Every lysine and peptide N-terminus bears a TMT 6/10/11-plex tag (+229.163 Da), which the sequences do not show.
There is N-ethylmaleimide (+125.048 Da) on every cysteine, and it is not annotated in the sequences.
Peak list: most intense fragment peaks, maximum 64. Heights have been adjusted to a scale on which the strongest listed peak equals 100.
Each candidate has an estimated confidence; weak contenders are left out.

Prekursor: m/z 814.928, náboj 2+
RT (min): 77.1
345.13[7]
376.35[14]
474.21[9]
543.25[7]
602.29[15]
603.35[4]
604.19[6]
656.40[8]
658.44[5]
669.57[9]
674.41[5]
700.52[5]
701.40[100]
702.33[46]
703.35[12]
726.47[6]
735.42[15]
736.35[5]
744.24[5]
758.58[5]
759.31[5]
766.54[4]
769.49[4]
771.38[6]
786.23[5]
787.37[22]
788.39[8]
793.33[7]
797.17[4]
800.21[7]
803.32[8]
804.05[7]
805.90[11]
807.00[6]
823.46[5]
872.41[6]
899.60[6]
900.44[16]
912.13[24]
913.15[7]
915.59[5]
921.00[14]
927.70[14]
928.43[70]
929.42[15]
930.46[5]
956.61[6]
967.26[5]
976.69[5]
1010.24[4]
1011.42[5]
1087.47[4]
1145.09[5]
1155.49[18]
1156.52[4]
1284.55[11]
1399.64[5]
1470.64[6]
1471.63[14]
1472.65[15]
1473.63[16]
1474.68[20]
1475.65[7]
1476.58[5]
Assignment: DECLLPCK
How sure: near certain, 99%
Calculated mass: 1627.8355 Da; Protein match: Nuclear protein localization protein 4 homolog (Nploc4, P60670); Residues: 397-404; Taxon: Mus musculus; Neutral mass: 1627.841 Da; Order not fixed by the main ion series: none
Labelled peaks:
m/z 701.40: y3+
m/z 928.43: b5+
m/z 787.37: a4+
m/z 1155.49: y6+
m/z 900.44: a5+
m/z 929.42: b5+ 13C
m/z 376.35: y1+
m/z 927.70: y5+
m/z 805.90: precursor-H2O++
m/z 1284.55: y7+
m/z 474.21: b2+
m/z 345.13: b1+
m/z 604.19: y2+
m/z 674.41: a3+
m/z 1156.52: y6+ 13C

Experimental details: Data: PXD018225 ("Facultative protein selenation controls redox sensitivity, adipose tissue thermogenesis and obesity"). This one is from Mus musculus. Cleaved with trypsin. Note that the data were acquired on LTQ Orbitrap Velos with CID fragmentation. MS2 resolution: low (0.5 m/z tolerance).